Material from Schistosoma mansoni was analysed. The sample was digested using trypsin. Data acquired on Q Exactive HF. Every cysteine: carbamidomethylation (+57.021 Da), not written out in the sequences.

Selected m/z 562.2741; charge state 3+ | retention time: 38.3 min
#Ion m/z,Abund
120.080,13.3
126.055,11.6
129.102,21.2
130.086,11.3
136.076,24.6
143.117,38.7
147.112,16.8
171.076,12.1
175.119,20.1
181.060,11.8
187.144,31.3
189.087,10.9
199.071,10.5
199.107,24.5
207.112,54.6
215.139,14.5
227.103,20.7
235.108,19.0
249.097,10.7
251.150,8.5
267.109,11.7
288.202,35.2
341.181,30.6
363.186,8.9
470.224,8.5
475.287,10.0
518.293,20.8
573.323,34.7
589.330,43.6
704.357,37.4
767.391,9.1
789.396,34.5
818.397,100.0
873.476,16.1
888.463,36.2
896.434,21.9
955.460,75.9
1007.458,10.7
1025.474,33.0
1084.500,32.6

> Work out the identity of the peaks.
175.119 is y1, 189.087 is a2, 199.071 is b2-H2O, 288.202 is y2, 470.224 is b5-H2O, 518.293 is y4, 589.330 is y5, 704.357 is y6, 818.397 is y7, 955.460 is y8, 1084.500 is y9

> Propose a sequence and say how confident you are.
ESGITLEHNDATELR, 99%
Probably co-isolated: SFVSEPISEK, charge 2, m/z 561.79; its peaks: 147.112 is y1, 235.108 is b2, 363.186 is y3, 573.323 is y5, 789.396 is y7, 888.463 is y8